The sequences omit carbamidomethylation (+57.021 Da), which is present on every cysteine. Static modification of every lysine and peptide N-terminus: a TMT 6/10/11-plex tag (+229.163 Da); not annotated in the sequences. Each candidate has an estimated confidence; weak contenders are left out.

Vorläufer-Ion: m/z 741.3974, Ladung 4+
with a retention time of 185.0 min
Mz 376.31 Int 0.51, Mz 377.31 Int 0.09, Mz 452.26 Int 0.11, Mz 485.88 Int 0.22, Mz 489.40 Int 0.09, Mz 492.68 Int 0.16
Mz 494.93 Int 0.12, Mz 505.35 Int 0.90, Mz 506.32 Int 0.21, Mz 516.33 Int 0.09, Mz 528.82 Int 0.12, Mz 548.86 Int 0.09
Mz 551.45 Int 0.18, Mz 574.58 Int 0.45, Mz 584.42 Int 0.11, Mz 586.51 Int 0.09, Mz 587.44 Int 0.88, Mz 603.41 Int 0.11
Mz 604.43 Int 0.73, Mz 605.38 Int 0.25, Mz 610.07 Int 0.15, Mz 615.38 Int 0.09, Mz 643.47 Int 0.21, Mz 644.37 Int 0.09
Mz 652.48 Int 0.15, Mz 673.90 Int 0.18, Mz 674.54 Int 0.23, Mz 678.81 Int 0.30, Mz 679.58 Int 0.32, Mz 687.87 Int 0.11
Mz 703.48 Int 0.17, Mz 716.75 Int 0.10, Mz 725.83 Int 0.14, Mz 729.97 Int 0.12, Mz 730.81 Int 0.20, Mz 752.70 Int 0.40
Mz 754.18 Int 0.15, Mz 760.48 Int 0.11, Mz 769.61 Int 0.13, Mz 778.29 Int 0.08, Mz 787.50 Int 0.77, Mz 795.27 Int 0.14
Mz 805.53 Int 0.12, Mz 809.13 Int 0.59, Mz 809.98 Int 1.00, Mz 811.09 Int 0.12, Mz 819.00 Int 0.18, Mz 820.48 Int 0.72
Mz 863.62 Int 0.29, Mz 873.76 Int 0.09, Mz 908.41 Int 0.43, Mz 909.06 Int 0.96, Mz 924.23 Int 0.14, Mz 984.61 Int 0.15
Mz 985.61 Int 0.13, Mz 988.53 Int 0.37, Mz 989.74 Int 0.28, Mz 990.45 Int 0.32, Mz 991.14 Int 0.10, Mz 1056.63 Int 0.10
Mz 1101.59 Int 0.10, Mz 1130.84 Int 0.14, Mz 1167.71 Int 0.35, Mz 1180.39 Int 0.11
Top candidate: EEENASVIDSAELQAYPALVVEK - 99%
PTMs: only the fixed ones | Calculated monoisotopic mass: 2961.5588 Da | Share of listed intensity explained: 40% | Backbone bonds with an ion: 11 of 22 | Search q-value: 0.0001 | Neutral mass: 2961.560 Da | Stretches of unproven order: E1-I8, D9-A11, P17-L19
Peaks accounted for:
  376.31 y1+
  377.31 y1+ 13C
  505.35 y2+
  506.32 y2+ 13C
  574.58 y8++
  604.43 y3+
  605.38 y3+ 13C
  610.07 y9++
  678.81 b11-H2O++
  687.87 b11++
  703.48 y4+
  730.81 y11++
  752.70 b12++
  795.27 y12++
  809.13 b13++
  908.41 b15++
  984.61 y7+
  988.53 b7+ or y16++
  990.45 b16++
  1101.59 b8+
  1180.39 b20++

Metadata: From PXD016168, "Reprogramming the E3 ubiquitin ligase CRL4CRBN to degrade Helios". Organism(s): Homo sapiens. The sample: run type: fraction series; strain: Jurkat; material: cells; health: T-cell acute lymphoblastic leukemia cell line; time: 4 hours; tmt channels: vehicle (DMSO) x3, ALV1 1 µM, ALV2 1 µM; fraction: 3. Cleavage enzyme: trypsin. Fragmentation: CID; instrument: Orbitrap Fusion Lumos. Fragment m/z values are accurate only to about 0.5.